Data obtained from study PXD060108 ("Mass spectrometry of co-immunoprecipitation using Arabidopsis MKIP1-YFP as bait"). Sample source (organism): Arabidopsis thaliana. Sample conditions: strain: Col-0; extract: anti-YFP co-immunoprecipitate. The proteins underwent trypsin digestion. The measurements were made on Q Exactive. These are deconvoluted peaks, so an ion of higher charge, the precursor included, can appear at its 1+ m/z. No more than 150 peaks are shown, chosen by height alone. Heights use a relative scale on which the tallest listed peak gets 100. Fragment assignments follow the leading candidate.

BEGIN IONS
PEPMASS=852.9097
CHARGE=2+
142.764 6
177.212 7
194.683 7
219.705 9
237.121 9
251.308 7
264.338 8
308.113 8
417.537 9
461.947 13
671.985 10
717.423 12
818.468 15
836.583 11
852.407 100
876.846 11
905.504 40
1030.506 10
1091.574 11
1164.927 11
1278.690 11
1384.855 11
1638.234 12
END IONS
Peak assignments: 717.42 is y7; 818.47 is y8; 905.50 is y9; 1091.57 is y11; 237.12 is a2
Top hit: YTSFDDASTSGTVVVR
Match confidence: good, 90%
Formula: C73H113N19O28
Intensity explained: 25%
Cleavages seen: 4 of 15
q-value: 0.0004
Observed mass: 1703.805 Da
Stretches of unproven order: Y1-D5, D6-A7, S10-R16